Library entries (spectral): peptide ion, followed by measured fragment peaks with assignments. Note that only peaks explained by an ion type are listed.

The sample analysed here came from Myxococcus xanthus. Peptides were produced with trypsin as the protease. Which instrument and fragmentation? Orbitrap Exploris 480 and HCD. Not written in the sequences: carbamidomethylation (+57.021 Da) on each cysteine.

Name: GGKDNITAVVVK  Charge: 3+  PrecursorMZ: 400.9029
270.181   391 AVV internal
272.160   398 TAV internal
334.672   83 b7-18^2
335.164   70 b7-17^2
340.162   200 b4-18
343.675   171 b7^2
345.252   423 y3
358.173   200 b4
371.230   269 TAVV internal
394.900   76 parent-18^3
395.234   82 parent-18^3 isotope
444.319   464 y4
455.188   312 b5-17
472.215   999 b5
515.356   838 y5
557.301   99 a6
568.276   148 b6-17
585.300   448 b6
616.403   854 y6
Estimated confidence: confident, 99%

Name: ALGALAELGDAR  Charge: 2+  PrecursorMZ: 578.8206
285.192   268 a4
313.187   360 b4
418.203   191 y4
531.288   309 y5
660.327   434 y6
731.368   999 y7
844.453   559 y8
972.512   758 y10
Estimated confidence: confident, 99%

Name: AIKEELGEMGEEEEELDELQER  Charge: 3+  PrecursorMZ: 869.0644
259.092   216 EE internal
304.161   187 y2
316.113   75 GEE internal
370.124   82 EEE-18 internal
388.137   74 EEE internal
432.219   305 y3
500.273   89 IKEE internal
545.305   303 y4
571.308   120 b5
674.347   355 y5
684.394   197 b6
789.373   999 y6
902.458   610 y7
1001.493   151 b9
1013.481   89 y8-18
1031.499   474 y8
1142.537   86 y9-18
1160.543   394 y9
1187.564   144 b11
1289.583   219 y10
1316.603   135 b12
1418.630   148 y11
1445.641   105 b13
1574.673   75 b14
1604.694   74 y13
Estimated confidence: confident, 99%